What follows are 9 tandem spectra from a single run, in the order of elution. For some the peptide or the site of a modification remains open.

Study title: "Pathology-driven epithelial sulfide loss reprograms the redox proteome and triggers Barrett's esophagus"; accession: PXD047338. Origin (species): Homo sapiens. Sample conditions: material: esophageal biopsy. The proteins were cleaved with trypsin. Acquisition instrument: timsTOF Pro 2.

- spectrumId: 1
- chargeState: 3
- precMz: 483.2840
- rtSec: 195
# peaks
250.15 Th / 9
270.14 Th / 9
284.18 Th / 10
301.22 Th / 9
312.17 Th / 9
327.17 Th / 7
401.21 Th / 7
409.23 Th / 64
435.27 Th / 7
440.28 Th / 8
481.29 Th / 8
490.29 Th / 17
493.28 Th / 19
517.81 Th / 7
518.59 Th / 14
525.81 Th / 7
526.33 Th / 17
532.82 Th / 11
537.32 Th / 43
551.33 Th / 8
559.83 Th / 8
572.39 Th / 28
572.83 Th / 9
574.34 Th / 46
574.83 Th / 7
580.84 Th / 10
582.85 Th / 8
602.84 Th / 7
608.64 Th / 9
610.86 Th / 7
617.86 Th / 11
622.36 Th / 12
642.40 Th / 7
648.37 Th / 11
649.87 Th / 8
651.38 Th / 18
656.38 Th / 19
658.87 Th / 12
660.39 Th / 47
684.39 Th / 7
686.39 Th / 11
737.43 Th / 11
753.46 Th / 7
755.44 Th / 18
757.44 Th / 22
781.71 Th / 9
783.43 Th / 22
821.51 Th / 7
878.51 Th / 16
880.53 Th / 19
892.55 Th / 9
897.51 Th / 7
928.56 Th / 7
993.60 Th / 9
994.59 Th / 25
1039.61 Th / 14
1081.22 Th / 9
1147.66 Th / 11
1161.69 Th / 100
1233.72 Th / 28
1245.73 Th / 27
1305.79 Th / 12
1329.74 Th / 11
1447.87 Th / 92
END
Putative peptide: K[Methyl]SAPATGGVKKPHR, probability 40%
Fragment matches:
y3: 409.23
y11++: 574.34
y4: 537.32
b9: 783.43
y9++: 490.29
y8: 878.51
b11: 1039.61
y11: 1147.66
y2: 312.17
y9-H2O++: 481.29
b12-H2O++: 559.83
y7: 821.51
y10++: 525.81

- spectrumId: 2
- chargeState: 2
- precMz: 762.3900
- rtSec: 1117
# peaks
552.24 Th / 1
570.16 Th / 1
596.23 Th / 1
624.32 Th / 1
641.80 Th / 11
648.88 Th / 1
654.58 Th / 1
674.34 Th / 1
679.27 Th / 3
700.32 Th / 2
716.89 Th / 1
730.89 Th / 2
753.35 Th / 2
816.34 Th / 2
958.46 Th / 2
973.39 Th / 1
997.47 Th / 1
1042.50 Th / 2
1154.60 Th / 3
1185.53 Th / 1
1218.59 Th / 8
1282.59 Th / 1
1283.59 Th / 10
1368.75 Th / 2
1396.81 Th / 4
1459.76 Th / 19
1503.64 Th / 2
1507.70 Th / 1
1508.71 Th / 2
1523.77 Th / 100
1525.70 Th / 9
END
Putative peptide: IKPVLM[Oxidation]M[Dioxidation]NKMDR, probability 15% / IKPVLM[Oxidation]MNKM[Dioxidation]DR, probability 10% / IKPVLMM[Dioxidation]NKM[Oxidation]DR, probability 10%
Fragment matches, taking the likeliest candidate:
parent: 1523.77
y10++: 641.80
y10-CH4SO: 1218.59
b8-NH3: 958.46
y10: 1282.59
y9: 1185.53
y7: 973.39

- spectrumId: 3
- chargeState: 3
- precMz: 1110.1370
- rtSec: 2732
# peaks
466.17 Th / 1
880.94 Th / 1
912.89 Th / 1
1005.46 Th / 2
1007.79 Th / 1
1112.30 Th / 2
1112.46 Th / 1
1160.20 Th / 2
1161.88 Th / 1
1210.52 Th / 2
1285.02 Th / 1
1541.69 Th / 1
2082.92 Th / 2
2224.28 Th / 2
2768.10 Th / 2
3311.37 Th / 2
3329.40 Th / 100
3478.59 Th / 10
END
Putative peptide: no peptide assigned

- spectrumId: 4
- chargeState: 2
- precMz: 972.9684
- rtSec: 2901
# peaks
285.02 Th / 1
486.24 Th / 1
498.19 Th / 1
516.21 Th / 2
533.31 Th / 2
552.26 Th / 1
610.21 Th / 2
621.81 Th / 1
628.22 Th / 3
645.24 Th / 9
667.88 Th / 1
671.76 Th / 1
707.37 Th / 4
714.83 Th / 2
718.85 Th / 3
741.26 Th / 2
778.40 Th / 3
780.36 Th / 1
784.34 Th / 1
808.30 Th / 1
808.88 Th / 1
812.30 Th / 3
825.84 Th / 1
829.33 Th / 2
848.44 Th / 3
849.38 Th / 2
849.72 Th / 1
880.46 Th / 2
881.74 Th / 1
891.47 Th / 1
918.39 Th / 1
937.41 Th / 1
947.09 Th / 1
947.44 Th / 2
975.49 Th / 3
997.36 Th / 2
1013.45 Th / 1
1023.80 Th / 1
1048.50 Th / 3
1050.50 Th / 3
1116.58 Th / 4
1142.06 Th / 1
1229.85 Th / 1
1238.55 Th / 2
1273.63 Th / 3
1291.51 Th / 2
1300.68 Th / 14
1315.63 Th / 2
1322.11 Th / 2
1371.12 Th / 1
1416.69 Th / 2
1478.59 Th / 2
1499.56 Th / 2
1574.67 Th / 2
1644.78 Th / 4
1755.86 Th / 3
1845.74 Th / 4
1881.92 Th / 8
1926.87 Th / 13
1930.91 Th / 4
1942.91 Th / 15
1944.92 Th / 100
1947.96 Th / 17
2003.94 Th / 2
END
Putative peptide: AN[Deamidated]NSQEPSPQLASSVASTR, probability 45% / ANN[Deamidated]SQEPSPQLASSVASTR, probability 35% / ANNSQ[Deamidated]EPSPQLASSVASTR, probability 10%
Fragment matches, taking the likeliest candidate:
parent: 1944.92
y13: 1300.68
b6: 645.24
y7: 707.37
y8: 778.40
b6-NH3: 628.22
b8-NH3: 812.30
b8: 829.33
b5: 516.21
b12: 1238.55
y5: 533.31
y9: 891.47
b5-H2O: 498.19

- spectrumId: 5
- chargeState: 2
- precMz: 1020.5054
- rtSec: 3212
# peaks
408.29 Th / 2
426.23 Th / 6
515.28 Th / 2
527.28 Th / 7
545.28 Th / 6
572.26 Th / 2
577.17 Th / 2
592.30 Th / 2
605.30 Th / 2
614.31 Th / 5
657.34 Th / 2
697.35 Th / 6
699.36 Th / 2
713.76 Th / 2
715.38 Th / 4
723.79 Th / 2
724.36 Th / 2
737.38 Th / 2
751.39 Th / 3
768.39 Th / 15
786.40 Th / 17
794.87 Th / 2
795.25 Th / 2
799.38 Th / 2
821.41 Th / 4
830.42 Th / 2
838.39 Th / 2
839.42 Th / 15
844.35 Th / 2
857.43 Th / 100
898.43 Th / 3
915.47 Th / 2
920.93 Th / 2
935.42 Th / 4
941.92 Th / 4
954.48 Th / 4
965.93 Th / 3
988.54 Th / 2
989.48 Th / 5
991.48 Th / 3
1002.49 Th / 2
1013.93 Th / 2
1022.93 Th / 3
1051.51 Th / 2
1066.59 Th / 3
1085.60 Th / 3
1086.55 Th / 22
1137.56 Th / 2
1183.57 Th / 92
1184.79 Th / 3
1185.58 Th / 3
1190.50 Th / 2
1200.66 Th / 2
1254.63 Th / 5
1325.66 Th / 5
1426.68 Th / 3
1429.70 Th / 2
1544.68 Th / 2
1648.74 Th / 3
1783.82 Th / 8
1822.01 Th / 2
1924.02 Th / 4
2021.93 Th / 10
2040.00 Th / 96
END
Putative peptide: SPAVATSTAAPPPPSS[Phospho]PLPSK, probability 50% / SPAVATSTAAPPPPSSPLPS[Phospho]K, probability 20% / SPAVATSTAAPPPPS[Phospho]SPLPSK, probability 10%
Fragment matches, taking the likeliest candidate:
b10: 857.43
parent: 2040.00
y11: 1183.57
b9: 786.40
b10-H2O: 839.42
b9-H2O: 768.39
b6: 527.28
b8-H2O: 697.35
b5: 426.23
b7: 614.31
y13: 1325.66
y12: 1254.63
y9: 989.48
b11: 954.48
y11-H3PO4: 1085.60
y14: 1426.68
y11++: 592.30
y10-H3PO4: 988.54
y16-NH3++: 799.38

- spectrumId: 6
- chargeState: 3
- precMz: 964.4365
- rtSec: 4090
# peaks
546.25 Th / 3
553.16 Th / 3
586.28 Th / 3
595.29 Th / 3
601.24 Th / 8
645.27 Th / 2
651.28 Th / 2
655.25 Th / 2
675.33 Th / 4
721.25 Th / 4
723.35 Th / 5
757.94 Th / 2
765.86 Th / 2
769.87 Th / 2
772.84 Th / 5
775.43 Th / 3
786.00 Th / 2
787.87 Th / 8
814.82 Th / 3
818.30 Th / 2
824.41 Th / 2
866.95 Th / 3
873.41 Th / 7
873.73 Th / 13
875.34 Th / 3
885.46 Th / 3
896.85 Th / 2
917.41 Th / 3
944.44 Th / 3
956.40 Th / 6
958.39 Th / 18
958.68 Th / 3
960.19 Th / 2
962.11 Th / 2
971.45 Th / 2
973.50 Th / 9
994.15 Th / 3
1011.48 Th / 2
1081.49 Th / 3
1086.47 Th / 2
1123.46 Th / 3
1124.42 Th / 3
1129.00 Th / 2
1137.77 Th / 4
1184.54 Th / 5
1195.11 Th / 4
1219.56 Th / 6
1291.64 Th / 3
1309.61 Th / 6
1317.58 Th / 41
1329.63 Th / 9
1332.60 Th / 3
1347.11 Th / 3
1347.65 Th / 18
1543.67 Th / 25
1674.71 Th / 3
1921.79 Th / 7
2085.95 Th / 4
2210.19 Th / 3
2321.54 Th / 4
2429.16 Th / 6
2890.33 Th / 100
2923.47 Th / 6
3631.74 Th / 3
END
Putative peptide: unidentified

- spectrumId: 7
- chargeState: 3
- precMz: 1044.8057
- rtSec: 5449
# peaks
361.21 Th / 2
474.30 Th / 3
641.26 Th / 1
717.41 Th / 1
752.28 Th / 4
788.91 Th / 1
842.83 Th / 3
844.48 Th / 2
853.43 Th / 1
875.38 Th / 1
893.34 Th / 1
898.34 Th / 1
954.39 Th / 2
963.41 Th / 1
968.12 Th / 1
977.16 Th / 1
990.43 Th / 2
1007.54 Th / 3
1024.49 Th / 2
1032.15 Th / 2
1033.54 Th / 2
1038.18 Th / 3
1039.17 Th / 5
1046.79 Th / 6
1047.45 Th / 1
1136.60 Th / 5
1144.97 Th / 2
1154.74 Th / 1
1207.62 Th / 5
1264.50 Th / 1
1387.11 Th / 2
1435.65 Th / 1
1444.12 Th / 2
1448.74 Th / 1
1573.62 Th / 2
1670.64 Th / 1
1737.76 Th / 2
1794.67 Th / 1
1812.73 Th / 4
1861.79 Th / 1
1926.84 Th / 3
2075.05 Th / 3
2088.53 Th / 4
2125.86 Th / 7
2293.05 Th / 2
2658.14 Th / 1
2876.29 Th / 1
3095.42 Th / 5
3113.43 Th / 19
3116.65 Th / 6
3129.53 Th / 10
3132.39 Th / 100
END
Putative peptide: EQEM[Dioxidation]TEMRDVM[Oxidation]QQQLAEYQELLDVK, probability 20% / EQEMTEM[Dioxidation]RDVM[Oxidation]QQQLAEYQELLDVK, probability 15%
Fragment matches, taking the likeliest candidate:
b17: 2125.86
y10: 1207.62
y9: 1136.60
b14: 1812.73
b13++: 842.83
y8: 1007.54
y4: 474.30
b15-H2O++: 954.39
y7: 844.48
b18++: 1144.97
y3: 361.21
y17-H2O++: 1024.49
b23++: 1444.12
y13++: 788.91
b14-NH3++: 898.34
y12: 1448.74
b10-NH3: 1264.50
b15++: 963.41
b10++: 641.26

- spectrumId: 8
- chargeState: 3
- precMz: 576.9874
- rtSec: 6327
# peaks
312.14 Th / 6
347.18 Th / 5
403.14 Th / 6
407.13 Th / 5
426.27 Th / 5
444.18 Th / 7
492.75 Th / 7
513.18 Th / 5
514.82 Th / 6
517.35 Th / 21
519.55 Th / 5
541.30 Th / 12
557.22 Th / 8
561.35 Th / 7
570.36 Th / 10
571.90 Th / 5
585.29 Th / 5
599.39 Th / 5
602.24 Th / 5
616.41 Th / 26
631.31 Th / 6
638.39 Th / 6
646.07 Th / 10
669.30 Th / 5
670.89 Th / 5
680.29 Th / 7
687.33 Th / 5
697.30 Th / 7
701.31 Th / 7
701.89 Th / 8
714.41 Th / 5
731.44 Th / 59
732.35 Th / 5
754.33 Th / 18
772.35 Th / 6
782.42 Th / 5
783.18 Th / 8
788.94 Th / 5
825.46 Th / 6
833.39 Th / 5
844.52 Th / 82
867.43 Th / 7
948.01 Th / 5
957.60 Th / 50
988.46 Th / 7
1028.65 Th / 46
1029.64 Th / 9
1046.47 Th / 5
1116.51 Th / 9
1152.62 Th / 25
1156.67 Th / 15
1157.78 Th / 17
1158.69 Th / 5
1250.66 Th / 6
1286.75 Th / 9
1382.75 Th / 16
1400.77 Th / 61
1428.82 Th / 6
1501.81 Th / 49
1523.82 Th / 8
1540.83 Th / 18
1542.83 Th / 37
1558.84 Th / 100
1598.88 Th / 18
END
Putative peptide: GIGTN[Deamidated]EQAIIDVLTKR, probability 80% / GIGTNEQ[Deamidated]AIIDVLTKR, probability 15%
Fragment matches, taking the likeliest candidate:
y14: 1558.84
y7: 844.52
y12: 1400.77
y6: 731.44
y8: 957.60
y13: 1501.81
y9: 1028.65
y5: 616.41
y4: 517.35
y14-H2O: 1540.83
b8-H2O: 754.33
y12-H2O: 1382.75
b7: 701.31
b8: 772.35
GTN[Deamidated]E internal: 403.14
y9++: 514.82
QAII internal: 426.27
y6-NH3: 714.41
y5-NH3: 599.39

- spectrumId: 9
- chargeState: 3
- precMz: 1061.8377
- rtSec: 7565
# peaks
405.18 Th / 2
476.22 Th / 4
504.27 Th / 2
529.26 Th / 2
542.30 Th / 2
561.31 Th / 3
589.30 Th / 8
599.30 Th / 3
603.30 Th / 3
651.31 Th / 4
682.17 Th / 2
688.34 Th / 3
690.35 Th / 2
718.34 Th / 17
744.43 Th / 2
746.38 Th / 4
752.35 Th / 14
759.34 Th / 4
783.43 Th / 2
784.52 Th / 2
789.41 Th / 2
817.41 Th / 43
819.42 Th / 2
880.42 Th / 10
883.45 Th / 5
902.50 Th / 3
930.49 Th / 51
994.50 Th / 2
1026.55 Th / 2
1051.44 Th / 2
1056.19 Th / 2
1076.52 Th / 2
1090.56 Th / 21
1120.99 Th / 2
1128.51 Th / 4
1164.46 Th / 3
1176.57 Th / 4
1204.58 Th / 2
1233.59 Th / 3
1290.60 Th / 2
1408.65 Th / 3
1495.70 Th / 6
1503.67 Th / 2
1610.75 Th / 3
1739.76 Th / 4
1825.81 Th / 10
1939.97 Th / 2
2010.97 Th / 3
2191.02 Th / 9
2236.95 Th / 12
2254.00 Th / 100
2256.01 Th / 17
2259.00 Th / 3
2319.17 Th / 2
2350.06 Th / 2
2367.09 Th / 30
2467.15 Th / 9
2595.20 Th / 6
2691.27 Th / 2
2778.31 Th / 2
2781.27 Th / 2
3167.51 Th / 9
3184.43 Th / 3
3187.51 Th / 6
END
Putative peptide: AFADALEVIPMALSENSGM[Dioxidation]NPIQTM[Oxidation]TEVR, probability 80% / AFADALEVIPM[Dioxidation]ALSENSGMNPIQTM[Oxidation]TEVR, probability 10%
Fragment matches, taking the likeliest candidate:
y20: 2254.00
b9: 930.49
b8: 817.41
y21: 2367.09
y9: 1090.56
b7: 718.34
y6: 752.35
y20-NH3: 2236.95
y7: 880.42
b21: 2191.02
b6: 589.30
y23: 2595.20
b5: 476.22
y5: 651.31
a9: 902.50
y22++: 1233.59
y4: 504.27
y24-NH3: 2691.27
y10: 1204.58
y9-CH4SO: 1026.55
y21-NH3: 2350.06
b4: 405.18
b26: 2781.27